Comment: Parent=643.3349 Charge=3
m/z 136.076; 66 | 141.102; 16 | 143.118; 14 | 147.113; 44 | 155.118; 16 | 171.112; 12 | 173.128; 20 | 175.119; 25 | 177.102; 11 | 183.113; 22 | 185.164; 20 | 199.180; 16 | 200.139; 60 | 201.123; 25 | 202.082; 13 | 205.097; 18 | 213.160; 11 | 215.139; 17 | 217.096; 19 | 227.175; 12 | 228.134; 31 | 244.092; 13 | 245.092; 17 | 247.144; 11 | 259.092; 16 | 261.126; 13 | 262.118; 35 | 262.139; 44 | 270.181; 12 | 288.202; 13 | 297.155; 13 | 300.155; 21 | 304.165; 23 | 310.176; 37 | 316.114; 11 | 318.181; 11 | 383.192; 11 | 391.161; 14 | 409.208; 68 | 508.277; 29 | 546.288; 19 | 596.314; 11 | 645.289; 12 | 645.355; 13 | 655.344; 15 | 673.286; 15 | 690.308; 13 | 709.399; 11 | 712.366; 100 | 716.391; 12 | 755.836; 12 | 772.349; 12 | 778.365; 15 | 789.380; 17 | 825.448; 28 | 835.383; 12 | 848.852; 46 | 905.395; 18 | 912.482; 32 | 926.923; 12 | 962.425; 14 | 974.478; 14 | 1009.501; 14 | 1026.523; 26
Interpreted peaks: 147.11 y1, 262.14 y2, 409.21 y3, 508.28 y4, 655.34 y5, 712.37 y6, 825.45 y7, 912.48 y8, 1026.52 y9, 262.12 b2, 391.16 b3, 690.31 b6, 789.38 b7, 1009.50 y9-NH3, 245.09 b2-NH3, 673.29 b6-NH3, 772.35 b7-NH3, 270.18 internal GLV, 300.16 internal EGL, 304.17 internal GFV, 316.11 internal EEG, 318.18 internal LGF
Best candidate: FNEEGLVLNSLGFVFDK (confidence 99%)
Modifications: none; Chemical formula: C90H134N20O27; Mass error: +5.3 ppm; Bond coverage: 13 of 16; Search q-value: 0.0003; Source protein: Extracellular solute-binding protein family 1 (Cst_c26520, L7VS50); Location: 428-444

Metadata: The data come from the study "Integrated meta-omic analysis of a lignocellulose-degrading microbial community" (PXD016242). Conditions of this sample: organism: SEM1b microbial consortium (Ruminiclostridium thermocellum, Coprothermobacter proteolyticus, Methanothermobacter thermautotrophicus and others); material: cells from culture; medium: spruce cellulose medium; time: 13 h. Digestion was done with trypsin. The spectra come from Q Exactive, and fragmentation was by HCD.